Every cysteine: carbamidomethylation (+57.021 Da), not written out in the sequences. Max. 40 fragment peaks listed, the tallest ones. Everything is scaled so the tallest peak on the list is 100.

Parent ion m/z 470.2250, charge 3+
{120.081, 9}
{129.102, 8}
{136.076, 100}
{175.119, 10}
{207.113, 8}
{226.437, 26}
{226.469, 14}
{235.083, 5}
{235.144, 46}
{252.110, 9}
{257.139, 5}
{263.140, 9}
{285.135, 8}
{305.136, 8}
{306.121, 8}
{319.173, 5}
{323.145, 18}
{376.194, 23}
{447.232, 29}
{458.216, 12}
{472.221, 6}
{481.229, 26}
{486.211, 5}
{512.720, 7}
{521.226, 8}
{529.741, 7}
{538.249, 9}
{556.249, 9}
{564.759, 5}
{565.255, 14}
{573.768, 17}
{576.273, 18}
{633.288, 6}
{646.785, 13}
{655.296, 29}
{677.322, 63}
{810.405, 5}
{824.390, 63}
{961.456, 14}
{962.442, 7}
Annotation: y1 +R 175.119, y3 +GS 319.173, y4 +G 376.194, y5 +A 447.232, y6 +E 576.273, y7 +T 677.322, y8 +F 824.390, y9 +H 961.456, y9^2 481.229, y10^2 +N 538.249, y11^2 +A 573.768, y12^2 +Y 655.296, b2 +VY 263.140, b8 962.442, y9-H2O^2 472.221, y10-NH3^2 529.741, y11-H2O^2 564.759, y12-NH3^2 646.785, b11-H2O^2 565.255, a2 235.144, NH internal 252.110, HF-CO internal 257.139, HF internal 285.135, ANH internal 323.145, YANH internal 486.211, imm(F) 120.081, imm(Y) 136.076
Proposed sequence: VYANHFTEAGGSR
How sure: 99%
Elemental formula: C61H89N19O20
Bonds covered: 11 of 12
Organism: Homo sapiens
Cleavage: one end was not made by the enzyme

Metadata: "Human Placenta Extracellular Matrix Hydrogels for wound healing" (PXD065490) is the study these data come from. The sample is from Homo sapiens. Sample details: material: decellularized placental extracellular matrix. Proteins were digested with trypsin. Analysis was carried out on Orbitrap Exploris 480.